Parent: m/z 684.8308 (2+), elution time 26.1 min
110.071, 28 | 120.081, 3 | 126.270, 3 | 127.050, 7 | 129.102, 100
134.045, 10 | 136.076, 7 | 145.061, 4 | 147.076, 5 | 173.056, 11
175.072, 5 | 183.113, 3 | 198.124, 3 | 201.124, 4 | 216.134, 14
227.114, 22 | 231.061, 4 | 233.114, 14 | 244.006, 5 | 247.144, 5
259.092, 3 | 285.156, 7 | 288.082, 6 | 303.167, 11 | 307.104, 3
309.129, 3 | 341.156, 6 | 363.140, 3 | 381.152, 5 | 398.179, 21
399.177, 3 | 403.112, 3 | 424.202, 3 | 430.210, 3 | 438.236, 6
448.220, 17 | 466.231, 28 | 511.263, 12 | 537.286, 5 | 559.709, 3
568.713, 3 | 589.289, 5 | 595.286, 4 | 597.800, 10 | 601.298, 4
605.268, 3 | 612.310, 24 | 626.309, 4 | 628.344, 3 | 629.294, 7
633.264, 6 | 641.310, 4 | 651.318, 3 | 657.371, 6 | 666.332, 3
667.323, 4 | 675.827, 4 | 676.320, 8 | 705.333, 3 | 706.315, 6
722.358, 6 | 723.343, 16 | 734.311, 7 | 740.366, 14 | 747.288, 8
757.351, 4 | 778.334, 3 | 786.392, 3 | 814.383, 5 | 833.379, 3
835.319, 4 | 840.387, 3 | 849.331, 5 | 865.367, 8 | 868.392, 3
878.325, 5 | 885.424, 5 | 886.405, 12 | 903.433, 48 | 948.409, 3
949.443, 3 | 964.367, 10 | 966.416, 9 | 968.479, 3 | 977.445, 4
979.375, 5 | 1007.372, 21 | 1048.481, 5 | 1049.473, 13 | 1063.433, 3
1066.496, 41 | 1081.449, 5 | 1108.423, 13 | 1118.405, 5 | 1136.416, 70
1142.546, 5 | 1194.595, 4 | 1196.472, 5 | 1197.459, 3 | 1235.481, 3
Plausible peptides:
#1 SSKYYQTIGNHA [99%]
Mods: none
Theoretical neutral mass: 1367.6470 Da
Precursor error: +0.1 ppm
Backbone bonds with an ion: 10 of 11
Organism: Homo sapiens
Identified fragments: {"110.07": "imm H", "136.08": "imm Y", "147.08": "a2", "175.07": "b2", "198.12": "SK-H2O internal", "216.13": "SK internal", "227.11": "y2", "285.16": "b3-H2O", "303.17": "b3", "309.13": "GNH internal", "341.16": "y3", "381.15": "y4-NH3", "398.18": "y4", "438.24": "a4", "448.22": "b4-H2O", "466.23": "b4", "511.26": "y5", "589.29": "y10-NH3++", "595.29": "y6-NH3", "597.80": "y10++", "601.30": "a5", "612.31": "y6", "629.29": "b5", "641.31": "y11++", "675.83": "precursor-H2O++", "676.32": "precursor-NH3++", "722.36": "y7-H2O", "723.34": "y7-NH3", "740.37": "y7", "757.35": "b6", "840.39": "b7-H2O", "885.42": "y8-H2O", "886.41": "y8-NH3", "903.43": "y8", "1048.48": "y9-H2O", "1049.47": "y9-NH3", "1066.50": "y9", "1142.55": "b10", "1194.60": "y10"}
Apparently also in the isolation window: GDDDTSRMEEVD (2+, m/z 684.76): y1 134.05, b2 173.06, y2 233.11, b3 288.08, b4 403.11, b7 747.29, y8 966.42, b9 1007.37, y9 1081.45, b10 1136.42, y10 1196.47, b11 1235.48

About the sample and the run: Species in the dataset: Escherichia coli and Homo sapiens. The sample: strain: A549; material: cells. Digestion protocol: none (no protease). MS/MS on Orbitrap Exploris 480, fragmentation by HCD.